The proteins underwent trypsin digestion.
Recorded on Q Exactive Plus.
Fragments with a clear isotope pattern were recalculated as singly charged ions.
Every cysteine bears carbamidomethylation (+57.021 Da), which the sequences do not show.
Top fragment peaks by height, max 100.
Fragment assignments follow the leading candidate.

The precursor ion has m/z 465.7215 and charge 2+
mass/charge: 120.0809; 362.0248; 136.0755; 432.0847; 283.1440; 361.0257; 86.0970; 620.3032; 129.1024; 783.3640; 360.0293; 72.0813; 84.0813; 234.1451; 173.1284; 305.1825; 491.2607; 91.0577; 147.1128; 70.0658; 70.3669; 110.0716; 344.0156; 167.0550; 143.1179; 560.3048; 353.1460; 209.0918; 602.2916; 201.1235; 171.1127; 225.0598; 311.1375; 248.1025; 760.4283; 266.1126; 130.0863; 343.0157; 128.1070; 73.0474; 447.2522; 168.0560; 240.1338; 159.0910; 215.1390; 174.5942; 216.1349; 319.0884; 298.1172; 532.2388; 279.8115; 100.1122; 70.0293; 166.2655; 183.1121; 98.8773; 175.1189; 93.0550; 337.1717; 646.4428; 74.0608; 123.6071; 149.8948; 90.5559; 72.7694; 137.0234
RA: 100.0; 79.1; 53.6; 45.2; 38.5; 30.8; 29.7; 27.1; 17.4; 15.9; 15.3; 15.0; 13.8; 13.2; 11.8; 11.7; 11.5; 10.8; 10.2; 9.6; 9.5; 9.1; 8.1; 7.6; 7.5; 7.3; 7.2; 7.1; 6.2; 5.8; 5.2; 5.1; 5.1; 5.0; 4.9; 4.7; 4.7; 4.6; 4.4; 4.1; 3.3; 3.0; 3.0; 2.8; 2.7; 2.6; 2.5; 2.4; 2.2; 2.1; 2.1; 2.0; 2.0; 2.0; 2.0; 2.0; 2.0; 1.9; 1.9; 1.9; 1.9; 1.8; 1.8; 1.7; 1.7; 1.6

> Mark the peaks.
147.11 -> y1 | 234.15 -> y2 | 305.18 -> y3 | 491.26 -> y4 | 620.30 -> y5 | 783.36 -> y6 | 311.14 -> b2 | 129.10 -> y1-H2O | 130.09 -> y1-NH3 | 216.13 -> y2-H2O | 602.29 -> y5-H2O | 283.14 -> a2 | 84.08 -> imm. K-NH3 | 120.08 -> imm. F | 136.08 -> imm. Y | 159.09 -> imm. W

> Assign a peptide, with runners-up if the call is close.
FYEWASK
Certainty: firm

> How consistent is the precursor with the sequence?
From the calculated m/z, 465.7214, an error of +0.1 ppm follows.

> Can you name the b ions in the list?
b2.

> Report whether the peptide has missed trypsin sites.
It has none.